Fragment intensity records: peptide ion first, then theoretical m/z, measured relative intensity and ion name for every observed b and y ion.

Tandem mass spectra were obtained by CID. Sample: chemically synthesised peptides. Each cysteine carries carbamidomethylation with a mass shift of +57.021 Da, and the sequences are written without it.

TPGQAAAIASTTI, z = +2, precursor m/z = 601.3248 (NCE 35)
```text
• 199.1077:2 = b2
• 233.1496:29 = y2
• 256.1292:1 = b3
• 334.1973:13 = y3
• 384.1878:5 = b4
• 421.2293:31 = y4
• 455.2249:8 = b5
• 492.2664:85 = y5
• 676.3876:15 = y7
• 710.3832:100 = b8
• 747.4247:5 = y8
• 781.4203:84 = b9
• 818.4618:6 = y9
• 868.4523:64 = b10
• 969.5000:38 = b11
• 1003.5419:1 = y11
• 1070.5476:11 = b12
```

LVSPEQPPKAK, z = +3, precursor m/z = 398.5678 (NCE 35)
```text
• 147.1128:1 = y1
• 213.1598:12 = b2
• 218.1499:1 = y2
• 222.1525:1 = y4^2
• 270.6788:1 = y5^2
• 300.1918:3 = b3
• 334.7081:1 = y6^2
• 443.2976:1 = y4
• 447.7558:8 = y8^2
• 488.7767:1 = b9^2
• 491.2718:100 = y9^2
• 524.2953:1 = b10^2
• 526.2871:1 = b5
• 540.3504:3 = y5
• 540.8060:3 = y10^2
• 654.3457:1 = b6
• 668.4090:1 = y6
• 797.4516:1 = y7
• 894.5043:1 = y8
```

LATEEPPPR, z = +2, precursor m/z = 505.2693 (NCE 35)
```text
• 175.1190:1 = y1
• 185.1284:5 = b2
• 233.6423:1 = y4^2
• 272.1717:2 = y2
• 286.1761:5 = b3
• 298.1635:1 = y5^2
• 362.6848:1 = y6^2
• 369.2245:7 = y3
• 413.2087:45 = y7^2
• 415.2187:8 = b4
• 448.7273:3 = y8^2
• 466.2773:100 = y4
• 544.2613:43 = b5
• 595.3198:21 = y5
• 641.3141:4 = b6
• 724.3624:9 = y6
• 738.3668:1 = b7
• 825.4101:21 = y7
• 835.4196:1 = b8
• 896.4472:1 = y8
```

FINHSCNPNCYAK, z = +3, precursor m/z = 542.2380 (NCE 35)
```text
• 218.1499:5 = y2
• 261.1598:8 = b2
• 271.1256:1 = y4^2
• 300.1505:2 = b5^2
• 328.1471:1 = y5^2
• 375.2027:3 = b3
• 376.6734:100 = y6^2
• 380.1658:6 = b6^2
• 381.2133:15 = y3
• 433.6949:10 = y7^2
• 437.1872:33 = b7^2
• 485.7136:4 = b8^2
• 512.2616:3 = b4
• 541.2439:1 = y4
• 557.2263:2 = y9^2
• 599.2936:2 = b5
• 622.7504:4 = b10^2
• 625.7557:17 = y10^2
• 655.2868:13 = y5
• 682.7772:77 = y11^2
• 704.2820:5 = b11^2
• 739.3192:26 = y12^2
• 739.8006:26 = b12^2
• 752.3396:93 = y6
• 759.3243:10 = b6
• 866.3825:7 = y7
• 873.3672:35 = b7
• 970.4200:1 = b8
• 1026.4132:1 = y8
• 1084.4629:1 = b9
• 1113.4452:1 = y9
```

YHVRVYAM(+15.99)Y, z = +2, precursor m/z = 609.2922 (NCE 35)
```text
• 182.0812:1 = y1
• 301.1295:23 = b2
• 328.1874:1 = b5^2
• 329.1166:9 = y2
• 400.1537:19 = y3
• 400.1979:19 = b3
• 445.2376:10 = b7^2
• 518.7553:100 = b8^2
• 527.7606:18 = y8^2
• 556.2991:5 = b4
• 563.2170:5 = y4
• 655.3674:7 = b5
• 662.2854:2 = y5
• 818.3865:34 = y6
• 818.4308:34 = b6
• 889.4679:20 = b7
• 917.4550:27 = y7
• 1036.5033:3 = b8
• 1054.5139:1 = y8
```

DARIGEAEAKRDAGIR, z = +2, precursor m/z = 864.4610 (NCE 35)
```text
• 288.2030:1 = y2
• 343.1725:2 = b3
• 345.2245:1 = y3
• 416.2616:44 = y4
• 421.7038:1 = b8^2
• 443.7645:1 = y8^2
• 456.2565:1 = b4
• 457.2223:1 = b9^2
• 508.2858:1 = y9^2
• 513.2780:4 = b5
• 521.2698:1 = b10^2
• 531.2885:13 = y5
• 543.8044:1 = y10^2
• 599.3204:4 = b11^2
• 608.3256:1 = y11^2
• 636.8364:1 = y12^2
• 642.3206:13 = b6
• 656.8339:7 = b12^2
• 687.3896:2 = y6
• 692.3524:1 = b13^2
• 693.3784:3 = y13^2
• 713.3577:2 = b7
• 720.8631:3 = b14^2
• 806.9475:100 = y15^2
• 815.4846:3 = y7
• 842.4003:11 = b8
• 886.5217:10 = y8
• 913.4374:2 = b9
• 1015.5643:1 = y9
• 1041.5323:5 = b10
• 1086.6014:12 = y10
• 1197.6334:14 = b11
• 1215.6440:2 = y11
• 1272.6655:1 = y12
• 1312.6604:28 = b12
• 1383.6975:1 = b13
• 1385.7495:2 = y13
• 1440.7190:1 = b14
• 1553.8031:3 = b15
```

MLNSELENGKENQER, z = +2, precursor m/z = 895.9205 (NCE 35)
```text
• 304.1616:5 = y2
• 359.1747:7 = b3
• 430.7147:1 = y7^2
• 432.2201:8 = y3
• 446.2068:4 = b4
• 487.7361:2 = y8^2
• 546.2631:46 = y4
• 552.2574:2 = y9^2
• 575.2494:9 = b5
• 608.7994:14 = y10^2
• 623.2926:1 = b11^2
• 673.3207:8 = y11^2
• 675.3057:62 = y5
• 680.3141:1 = b12^2
• 688.3334:8 = b6
• 716.8368:31 = y12^2
• 744.3434:2 = b13^2
• 773.8582:78 = y13^2
• 803.4006:19 = y6
• 817.3760:7 = b7
• 830.4003:20 = y14^2
• 860.4221:61 = y7
• 931.4189:4 = b8
• 974.4650:100 = y8
• 988.4404:6 = b9
• 1103.5076:78 = y9
• 1116.5354:5 = b10
• 1216.5917:73 = y10
• 1245.5780:20 = b11
• 1345.6343:14 = y11
• 1359.6208:4 = b12
• 1432.6663:12 = y12
• 1487.6794:3 = b13
• 1546.7092:7 = y13
• 1616.7220:7 = b14
• 1659.7932:1 = y14
```

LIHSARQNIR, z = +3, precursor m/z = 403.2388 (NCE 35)
```text
• 175.1190:1 = y1
• 226.1368:1 = b4^2
• 227.1754:5 = b2
• 288.2030:1 = y2
• 339.7059:1 = b6^2
• 343.7065:1 = y5^2
• 364.2343:6 = b3
• 379.2250:3 = y6^2
• 422.7410:22 = y7^2
• 451.2664:1 = b4
• 491.2705:100 = y8^2
• 517.2987:1 = b9^2
• 522.3035:1 = b5
• 530.3045:1 = y4
• 547.8125:10 = y9^2
• 757.4427:1 = y6
```

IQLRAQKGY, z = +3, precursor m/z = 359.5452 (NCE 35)
```text
• 182.0812:1 = y1
• 184.1024:1 = y3^2
• 239.1026:1 = y2
• 242.1499:12 = b2
• 248.1317:1 = y4^2
• 256.1712:1 = b4^2
• 283.6503:1 = y5^2
• 291.6897:1 = b5^2
• 355.2340:1 = b3
• 367.1976:1 = y3
• 418.2429:100 = y7^2
• 448.2773:1 = b8^2
• 482.2722:62 = y8^2
• 495.2562:1 = y4
• 511.3351:1 = b4
• 566.2933:1 = y5
• 582.3722:1 = b5
• 710.4308:1 = b6
• 722.3944:1 = y6
• 835.4785:1 = y7
```

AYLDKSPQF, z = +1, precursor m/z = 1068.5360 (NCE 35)
```text
• 348.1918:2 = b3
• 391.1976:6 = y3
• 463.2187:14 = b4
• 478.2296:6 = y4
• 591.3137:23 = b5
• 606.3246:7 = y5
• 678.3457:100 = b6
• 721.3515:6 = y6
• 775.3985:3 = b7
• 834.4356:6 = y7
• 903.4570:14 = b8
• 997.4989:1 = y8
```

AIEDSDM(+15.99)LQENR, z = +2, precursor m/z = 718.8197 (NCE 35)
```text
• 289.1619:29 = y2
• 314.1711:10 = b3
• 403.6949:3 = y6^2
• 418.2045:87 = y3
• 429.1980:14 = b4
• 461.2084:3 = y7^2
• 504.7244:5 = y8^2
• 516.2300:13 = b5
• 546.2631:77 = y4
• 562.2379:5 = y9^2
• 626.7592:100 = y10^2
• 631.2570:19 = b6
• 659.3471:40 = y5
• 683.3012:14 = y11^2
• 778.2924:16 = b7
• 806.3825:26 = y6
• 891.3764:44 = b8
• 921.4095:34 = y7
• 1008.4415:41 = y8
• 1019.4350:75 = b9
• 1123.4684:71 = y9
• 1148.4775:34 = b10
• 1252.5110:31 = y10
• 1262.5205:13 = b11
• 1365.5951:1 = y11
```

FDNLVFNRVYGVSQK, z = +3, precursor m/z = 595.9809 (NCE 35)
```text
• 231.1396:1 = y4^2
• 263.1026:8 = b2
• 275.1714:1 = y2
• 341.1819:1 = y6^2
• 362.2034:4 = y3
• 377.1456:10 = b3
• 390.7162:1 = y7^2
• 461.2718:2 = y4
• 468.7667:4 = y8^2
• 490.2296:14 = b4
• 503.7589:8 = b8^2
• 518.2933:13 = y5
• 525.7881:8 = y9^2
• 553.2931:14 = b9^2
• 589.2980:4 = b5
• 599.3224:2 = y10^2
• 634.8248:5 = b10^2
• 648.8566:100 = y11^2
• 663.3355:1 = b11^2
• 681.3566:29 = y6
• 705.3986:25 = y12^2
• 712.8697:2 = b12^2
• 736.3665:1 = b6
• 756.3857:8 = b13^2
• 762.4201:76 = y13^2
• 780.4250:6 = y7
• 819.9335:21 = y14^2
• 820.4150:21 = b14^2
• 850.4094:1 = b7
• 936.5261:1 = y8
• 1006.5105:2 = b8
• 1050.5691:1 = y9
• 1105.5789:1 = b9
• 1197.6375:1 = y10
• 1268.6422:1 = b10
• 1296.7059:1 = y11
• 1325.6637:1 = b11
• 1424.7321:1 = b12
• 1523.8329:1 = y13
```